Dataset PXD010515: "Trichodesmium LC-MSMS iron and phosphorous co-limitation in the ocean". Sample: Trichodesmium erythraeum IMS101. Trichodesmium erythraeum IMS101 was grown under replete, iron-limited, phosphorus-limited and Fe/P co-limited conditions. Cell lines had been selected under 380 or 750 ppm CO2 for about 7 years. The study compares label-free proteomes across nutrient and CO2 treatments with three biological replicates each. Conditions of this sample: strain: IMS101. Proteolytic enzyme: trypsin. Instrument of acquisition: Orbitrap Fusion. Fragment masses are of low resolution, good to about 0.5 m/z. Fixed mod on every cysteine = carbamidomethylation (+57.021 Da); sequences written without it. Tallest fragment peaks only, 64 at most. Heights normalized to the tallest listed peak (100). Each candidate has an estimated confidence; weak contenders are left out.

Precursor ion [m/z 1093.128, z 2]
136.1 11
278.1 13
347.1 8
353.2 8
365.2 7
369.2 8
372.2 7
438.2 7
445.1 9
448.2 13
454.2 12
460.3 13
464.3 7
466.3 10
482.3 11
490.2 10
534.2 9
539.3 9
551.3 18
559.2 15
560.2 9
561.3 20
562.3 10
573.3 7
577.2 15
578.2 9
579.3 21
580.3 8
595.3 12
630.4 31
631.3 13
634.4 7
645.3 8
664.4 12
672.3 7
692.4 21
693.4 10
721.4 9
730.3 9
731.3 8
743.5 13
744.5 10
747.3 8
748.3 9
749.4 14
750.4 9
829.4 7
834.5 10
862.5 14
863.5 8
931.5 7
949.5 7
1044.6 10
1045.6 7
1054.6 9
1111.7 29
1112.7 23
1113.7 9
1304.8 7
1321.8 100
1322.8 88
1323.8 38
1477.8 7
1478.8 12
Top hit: ETYNSLGVPIGPTLIGISILK
Estimated confidence: fairly confident, 90%
Modifications: none
Molecular formula: C101H169N23O30
Calculated monoisotopic mass: 2184.2406 Da
Explained intensity: 45%
Bond coverage: 9 of 20
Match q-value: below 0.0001
Observed mass: 2184.241 Da
Residues whose order the peaks leave open: E1-S5, G7-V8, P9-I10, P12-L14, S18-K21
Identified fragments: y4 = 460.3, y5 = 573.3, y6 = 630.4, y7 = 743.5, y10 = 1054.6, y11 = 1111.7, y13 = 1321.8, y15 = 1477.8, b5 = 595.3, y13-17 = 1304.8, b4-18 = 490.2, b5-18 = 577.2, b7-18 = 747.3, b7-17 = 748.3, imm. Y = 136.1, y6 M+1 = 631.3, y11 M+1 = 1112.7, y13 M+1 = 1322.8